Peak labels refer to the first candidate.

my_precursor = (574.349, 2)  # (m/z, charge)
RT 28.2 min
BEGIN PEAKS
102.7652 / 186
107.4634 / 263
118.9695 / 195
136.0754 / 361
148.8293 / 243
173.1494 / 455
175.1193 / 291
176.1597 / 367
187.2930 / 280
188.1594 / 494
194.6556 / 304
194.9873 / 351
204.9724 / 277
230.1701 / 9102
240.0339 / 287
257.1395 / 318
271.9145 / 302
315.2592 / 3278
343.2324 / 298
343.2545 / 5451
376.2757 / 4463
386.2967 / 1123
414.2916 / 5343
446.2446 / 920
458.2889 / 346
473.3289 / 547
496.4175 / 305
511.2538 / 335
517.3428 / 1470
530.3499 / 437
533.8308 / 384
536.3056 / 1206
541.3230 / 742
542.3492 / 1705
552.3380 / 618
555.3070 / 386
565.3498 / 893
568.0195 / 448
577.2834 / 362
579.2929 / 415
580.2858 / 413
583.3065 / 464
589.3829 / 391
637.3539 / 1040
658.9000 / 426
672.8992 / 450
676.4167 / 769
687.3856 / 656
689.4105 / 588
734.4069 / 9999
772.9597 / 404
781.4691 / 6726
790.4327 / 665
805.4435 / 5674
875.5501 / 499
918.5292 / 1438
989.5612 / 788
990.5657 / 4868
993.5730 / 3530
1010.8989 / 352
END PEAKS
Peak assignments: y_1 +R at 175.1193; y_5 at 734.4069; y_6 +A at 805.4435; b_1 +[+229.1629]-L at 343.2545; b_2 +A at 414.2916; b_3 +Q at 542.3492; a_1 at 315.2592; a_2 at 386.2967; cleaved tag at 230.1701
Match: [+229.1629]-LAQFRQR
Estimated confidence: 70%
Runners-up: [+229.1629]-LAQFIGNR, probability 20%
Another sequence also explains some of the peaks.
Precursor neutral mass: 1146.683 Da

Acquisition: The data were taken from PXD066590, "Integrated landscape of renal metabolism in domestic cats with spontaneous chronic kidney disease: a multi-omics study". Biological source: Felis catus. Conditions of this sample: material: kidney medulla. Proteolysis: trypsin. Analysis was carried out on Orbitrap Fusion Lumos.